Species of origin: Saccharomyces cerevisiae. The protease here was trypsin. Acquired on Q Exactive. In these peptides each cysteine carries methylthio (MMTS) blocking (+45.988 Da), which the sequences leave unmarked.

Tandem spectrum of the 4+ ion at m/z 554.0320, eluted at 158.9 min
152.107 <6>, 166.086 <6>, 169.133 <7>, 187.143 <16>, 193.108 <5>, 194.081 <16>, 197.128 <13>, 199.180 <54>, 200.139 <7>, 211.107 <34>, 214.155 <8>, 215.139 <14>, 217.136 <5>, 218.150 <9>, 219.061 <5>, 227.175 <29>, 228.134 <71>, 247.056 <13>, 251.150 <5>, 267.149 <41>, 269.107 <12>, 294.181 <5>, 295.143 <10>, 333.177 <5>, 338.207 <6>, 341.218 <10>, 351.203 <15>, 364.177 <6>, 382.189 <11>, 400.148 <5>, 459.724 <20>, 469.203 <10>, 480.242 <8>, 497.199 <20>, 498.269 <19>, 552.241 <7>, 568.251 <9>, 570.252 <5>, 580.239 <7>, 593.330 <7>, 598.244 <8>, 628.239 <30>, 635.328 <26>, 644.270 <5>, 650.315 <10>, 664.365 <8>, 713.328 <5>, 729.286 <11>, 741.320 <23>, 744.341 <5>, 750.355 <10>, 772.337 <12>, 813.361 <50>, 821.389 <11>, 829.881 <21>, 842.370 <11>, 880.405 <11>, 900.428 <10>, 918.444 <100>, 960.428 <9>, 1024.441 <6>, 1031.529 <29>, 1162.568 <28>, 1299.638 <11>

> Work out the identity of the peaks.
y2 +FK at 294.18 | y3 +G at 351.20 | y4 +F at 498.27 | y5 +H at 635.33 | y6 +D at 750.36 | y7 +A at 821.39 | y8 +P at 918.44 | y8^2 at 459.72 | y9 +L at 1031.53 | y10 +M at 1162.57 | y11 +H at 1299.64 | y11^2 at 650.32 | y14^2 +PCL at 829.88 | y15^2 +T at 880.41 | b2 +VQ at 228.13 | b3 +L at 341.22 | y8-18 at 900.43 | b2-17 at 211.11 | a2 at 200.14 | int. LT-28 at 187.14 | int. LT-18 at 197.13 | int. LL-28 at 199.18 | int. LT at 215.14 | int. PC-28 at 219.06 | int. LL at 227.18 | int. PC at 247.06 | int. LH at 251.15 | int. HM at 269.11 | int. LHM at 382.19 | int. CLH at 400.15 | int. PCLH at 497.20 | int. PADHF at 568.25 | int. PCLHM at 628.24 | int. PCLHML at 741.32

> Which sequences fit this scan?
VQLLTPCLHMLPADHFGFK (confidence 99%)

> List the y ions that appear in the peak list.
y2, y3, y4, y5, y6, y7, y8, y9, y10, y11, y14 and y15.

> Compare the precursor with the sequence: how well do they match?
Against the calculated m/z of 554.0322, the error is -0.3 ppm.

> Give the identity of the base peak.
For m/z 918.444, the assignment is y8: the last 8 residues (PADHFGFK), charge 1+.